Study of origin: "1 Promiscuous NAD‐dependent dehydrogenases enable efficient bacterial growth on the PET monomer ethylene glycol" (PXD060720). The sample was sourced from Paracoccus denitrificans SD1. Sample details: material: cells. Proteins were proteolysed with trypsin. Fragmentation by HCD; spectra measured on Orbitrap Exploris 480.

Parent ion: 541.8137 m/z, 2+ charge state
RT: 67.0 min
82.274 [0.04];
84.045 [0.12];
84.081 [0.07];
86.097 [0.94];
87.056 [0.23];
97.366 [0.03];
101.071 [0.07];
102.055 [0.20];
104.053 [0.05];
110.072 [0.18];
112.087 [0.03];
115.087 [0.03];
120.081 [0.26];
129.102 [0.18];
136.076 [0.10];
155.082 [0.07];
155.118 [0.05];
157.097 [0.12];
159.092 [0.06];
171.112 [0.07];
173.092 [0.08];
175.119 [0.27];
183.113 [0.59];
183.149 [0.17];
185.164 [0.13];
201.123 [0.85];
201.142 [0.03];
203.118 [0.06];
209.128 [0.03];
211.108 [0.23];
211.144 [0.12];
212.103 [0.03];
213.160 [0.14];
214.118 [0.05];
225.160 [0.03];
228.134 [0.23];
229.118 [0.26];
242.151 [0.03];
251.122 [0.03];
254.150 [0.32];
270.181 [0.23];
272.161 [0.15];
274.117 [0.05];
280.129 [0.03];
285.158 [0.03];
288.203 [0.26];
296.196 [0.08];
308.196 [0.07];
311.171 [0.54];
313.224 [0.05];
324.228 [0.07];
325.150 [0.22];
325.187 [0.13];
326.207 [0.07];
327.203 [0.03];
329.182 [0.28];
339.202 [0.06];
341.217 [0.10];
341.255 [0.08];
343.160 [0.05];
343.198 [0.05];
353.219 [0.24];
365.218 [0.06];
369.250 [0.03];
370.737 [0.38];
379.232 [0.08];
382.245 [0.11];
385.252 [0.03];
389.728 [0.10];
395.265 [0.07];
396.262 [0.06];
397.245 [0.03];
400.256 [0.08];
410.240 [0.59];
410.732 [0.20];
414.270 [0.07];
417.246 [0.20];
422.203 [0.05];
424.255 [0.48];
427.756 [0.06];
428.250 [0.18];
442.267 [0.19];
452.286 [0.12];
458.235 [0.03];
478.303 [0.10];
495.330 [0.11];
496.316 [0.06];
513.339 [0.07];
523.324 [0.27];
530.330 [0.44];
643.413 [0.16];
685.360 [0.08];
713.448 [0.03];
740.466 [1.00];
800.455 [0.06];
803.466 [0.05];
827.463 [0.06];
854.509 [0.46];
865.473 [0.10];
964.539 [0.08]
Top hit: EVNPLLELR, 99%
Modified residues: none
Elemental formula: C48H83N13O15
Intensity explained: 48%
Bonds covered: 7 of 8
Organism: Paracoccus denitrificans
Neutral mass: 1081.613 Da
Order not fixed by the main ion series: E1-V2
Identified fragments: 175.119 is y1, 288.203 is y2, 417.246 is y3, 530.330 is y4, 643.413 is y5, 740.466 is y6, 370.737 is y6 2+, 854.509 is y7, 427.756 is y7 2+, 229.118 is b2, 343.160 is b3, 211.108 is b2-H2O, 325.150 is b3-H2O, 422.203 is b4-H2O, 102.055 is a1, 201.123 is a2, 311.171 is int VNP, 324.228 is int PLL, 325.187 is int NPL, 424.255 is int VNPL, 84.045 is imm. E-H2O, 86.097 is imm. L/I, 87.056 is imm. N, 112.087 is imm. R-NH3